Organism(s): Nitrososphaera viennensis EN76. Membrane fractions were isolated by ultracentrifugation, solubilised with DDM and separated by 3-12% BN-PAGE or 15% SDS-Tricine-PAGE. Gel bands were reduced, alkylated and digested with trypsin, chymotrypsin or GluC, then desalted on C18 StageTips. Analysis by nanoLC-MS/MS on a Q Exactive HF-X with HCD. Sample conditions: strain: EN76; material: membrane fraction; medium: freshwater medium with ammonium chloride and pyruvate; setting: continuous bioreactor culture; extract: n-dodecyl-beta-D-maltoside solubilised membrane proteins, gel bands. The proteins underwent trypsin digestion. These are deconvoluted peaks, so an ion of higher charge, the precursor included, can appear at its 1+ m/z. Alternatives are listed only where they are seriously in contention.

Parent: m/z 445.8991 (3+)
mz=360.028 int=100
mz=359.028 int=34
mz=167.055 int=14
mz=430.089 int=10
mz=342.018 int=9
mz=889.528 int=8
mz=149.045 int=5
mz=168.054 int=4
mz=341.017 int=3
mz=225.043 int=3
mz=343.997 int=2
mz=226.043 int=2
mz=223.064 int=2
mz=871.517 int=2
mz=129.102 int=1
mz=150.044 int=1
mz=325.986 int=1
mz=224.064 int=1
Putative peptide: M[+15.9949]DVDDIKVEKK - possible
Measured neutral mass: 1334.675 Da
Fragment matches: 129.102 = y1-H2O